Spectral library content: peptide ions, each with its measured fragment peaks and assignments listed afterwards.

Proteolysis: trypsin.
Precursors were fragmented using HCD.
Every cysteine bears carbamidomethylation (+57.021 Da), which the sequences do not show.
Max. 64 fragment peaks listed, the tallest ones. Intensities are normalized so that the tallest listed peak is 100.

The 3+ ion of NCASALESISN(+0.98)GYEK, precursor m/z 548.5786
147.113 24 y1
157.133 5
159.076 16
173.128 16
175.118 9
199.071 5
199.180 100
201.123 11
215.139 5
217.136 17
223.155 15
227.174 22
240.134 31
243.134 13
245.130 9
251.150 19
258.145 13 y2-H2O
262.140 14
272.160 28 SAL internal
275.080 16 b2
276.156 5 y2
346.117 10 b3
347.153 16
348.154 26
375.235 5
399.151 9
401.204 11 SALE internal
409.209 22
415.139 6 b4-H2O
468.230 5
486.176 14 b5-H2O
496.238 24 y4
524.243 6
589.794 9
595.272 13
596.278 15
611.263 26 y5
625.315 5
660.361 6
661.247 12
668.326 17
668.827 56
674.320 5
680.288 5 y6-H2O
698.299 82 y6
710.319 6
725.367 5
752.343 12
790.347 10
807.352 72
808.353 78
811.382 5 y7
844.486 34
851.411 12
898.410 11 y8
927.449 5
928.447 5
935.454 13
936.449 23
957.579 10
1047.483 5
1064.496 10
1065.493 14
1178.570 5
Conf.: high, 99%

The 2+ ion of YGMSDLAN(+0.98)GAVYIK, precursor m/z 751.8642
147.112 24 y1
173.128 5
175.119 17
189.070 4 GM internal
191.117 55
193.097 10 a2
217.098 6
219.079 8 MS internal
219.112 35
221.092 52 b2
228.134 4 GAV internal
233.092 8
234.124 18
244.092 8 AN(+0.98)G internal
245.092 4
249.160 8
260.197 18 y2
262.118 26
263.101 4
289.160 7
307.110 5
316.097 6
333.155 29
343.162 20 N(+0.98)GAV internal
352.132 9 b3
360.199 32
391.127 7 GMSD internal
391.197 5 GAVY internal
405.143 4
423.154 4
423.258 54 y3
459.269 7
506.227 14
509.177 6
518.167 4
522.330 14 y4
554.193 10 b5
561.777 5
573.306 9
577.260 10
591.279 5
593.362 6 y5
650.386 50 y6
690.340 6
720.382 31
765.412 63 y7
783.369 6
836.450 100 y8
849.412 8
850.426 9
906.442 50
949.533 39 y9
975.466 7
1004.448 16
1021.466 83
1022.467 85
1064.568 33 y10
1151.596 47 y11
1168.537 25
1169.551 40
1266.549 8
1282.587 7
1283.596 21
1339.647 21 y13
Conf.: high, 99%

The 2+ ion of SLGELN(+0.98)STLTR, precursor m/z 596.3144
143.118 2 LG-CO internal
147.113 9
159.076 4 GE-CO internal
159.090 3
171.113 2 LG internal
171.149 2
173.114 4
173.129 100 a2
175.119 14 y1
185.165 3
186.124 2
187.071 11 GE internal
187.108 10
197.129 3 TL-H2O internal
199.144 2
201.123 33 b2
204.134 3
213.159 4
215.104 2
215.138 5 TL internal
217.135 4
225.100 2
228.135 3
231.095 2
240.097 3
240.134 5 b3-H2O
243.135 2 EL internal
251.149 3
258.145 15 b3
285.010 3
287.006 3
299.062 4
300.157 4 LGE internal
346.139 5
356.072 10
356.123 3
357.069 15
358.067 5
373.150 16
387.189 5 b4
389.251 2 y3
390.215 5
403.223 2 y7^2+
453.305 2
491.255 3
492.161 2
503.584 3
577.331 45 y5
588.280 3
613.314 4
620.308 5
632.516 3
675.345 3
692.358 43 y6
715.409 17
729.415 3
747.427 5
805.442 47 y7
820.417 5
883.497 4
932.466 3
934.471 24
973.500 10 y9-H2O
991.505 98 y9
Conf.: high, 99%